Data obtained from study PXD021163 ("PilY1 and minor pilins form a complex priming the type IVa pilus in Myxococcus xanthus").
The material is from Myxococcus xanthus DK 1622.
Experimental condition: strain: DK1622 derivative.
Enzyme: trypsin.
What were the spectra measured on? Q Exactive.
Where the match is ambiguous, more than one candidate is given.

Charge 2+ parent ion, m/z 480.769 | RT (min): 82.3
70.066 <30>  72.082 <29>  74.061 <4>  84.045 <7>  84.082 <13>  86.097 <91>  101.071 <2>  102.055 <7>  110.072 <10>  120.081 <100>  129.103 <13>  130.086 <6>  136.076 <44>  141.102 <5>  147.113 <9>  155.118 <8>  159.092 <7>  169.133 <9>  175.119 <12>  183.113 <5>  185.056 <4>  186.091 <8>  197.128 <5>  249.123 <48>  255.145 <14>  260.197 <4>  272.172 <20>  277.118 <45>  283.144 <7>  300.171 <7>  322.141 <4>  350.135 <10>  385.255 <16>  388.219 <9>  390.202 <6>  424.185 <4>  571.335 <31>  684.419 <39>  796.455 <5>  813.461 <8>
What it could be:
#1 FELWLPR, 99%
Theoretical neutral mass: 959.5229 Da
Backbone bonds with an ion: 6 of 6
Species: Myxococcus xanthus
Precursor neutral mass: 959.523 Da
Stretches of unproven order: none
Fragment annotation:
imm P	70.066
imm E-H2O	84.045
imm L/I	86.097
imm E	102.055
imm F	120.081
imm W	159.092
y1	175.119
a2	249.123
y2-NH3	255.145
y2	272.172
b2	277.118
internal-LW	300.171
y3	385.255
b3	390.202
y4	571.335
y5	684.419
y6	813.461